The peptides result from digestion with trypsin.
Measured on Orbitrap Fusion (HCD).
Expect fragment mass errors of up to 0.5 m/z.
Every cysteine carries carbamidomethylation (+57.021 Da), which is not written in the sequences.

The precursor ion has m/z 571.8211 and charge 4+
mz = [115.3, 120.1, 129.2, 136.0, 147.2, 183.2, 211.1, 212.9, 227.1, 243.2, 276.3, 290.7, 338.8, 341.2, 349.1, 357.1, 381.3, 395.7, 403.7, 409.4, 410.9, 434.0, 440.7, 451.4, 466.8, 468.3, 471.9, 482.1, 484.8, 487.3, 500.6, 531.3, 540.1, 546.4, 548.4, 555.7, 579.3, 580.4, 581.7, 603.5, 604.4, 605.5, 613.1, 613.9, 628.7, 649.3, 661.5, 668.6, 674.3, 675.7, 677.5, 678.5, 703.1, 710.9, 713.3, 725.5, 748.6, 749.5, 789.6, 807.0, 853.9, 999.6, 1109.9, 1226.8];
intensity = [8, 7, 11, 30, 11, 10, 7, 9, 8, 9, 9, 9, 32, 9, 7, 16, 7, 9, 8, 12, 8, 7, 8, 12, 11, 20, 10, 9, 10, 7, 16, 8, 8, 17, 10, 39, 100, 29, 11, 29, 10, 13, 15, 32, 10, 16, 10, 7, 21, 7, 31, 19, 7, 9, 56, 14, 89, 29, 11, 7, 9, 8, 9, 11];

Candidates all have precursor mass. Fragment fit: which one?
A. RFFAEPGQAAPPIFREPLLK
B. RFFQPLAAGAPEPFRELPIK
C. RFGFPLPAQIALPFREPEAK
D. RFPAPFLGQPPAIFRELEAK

Best fit: B

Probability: 0.99
Fragment assignments:
* 120.1 = F immonium
* 129.2 = a1 or y1-H2O
* 147.2 = y1
* 243.2 = y2-NH3
* 276.3 = a2
* 338.8 = b5++
* 357.1 = y3
* 409.4 = y10+++
* 451.4 = b3
* 500.6 = y8++
* 579.3 = b4
* 580.4 = b4 isotope
* 649.3 = y11++
* 668.6 = y12-H2O++
* 677.5 = y12++
* 713.3 = y13++
* 748.6 = y14++
* 789.6 = b6
* 853.9 = y16++
* 999.6 = y8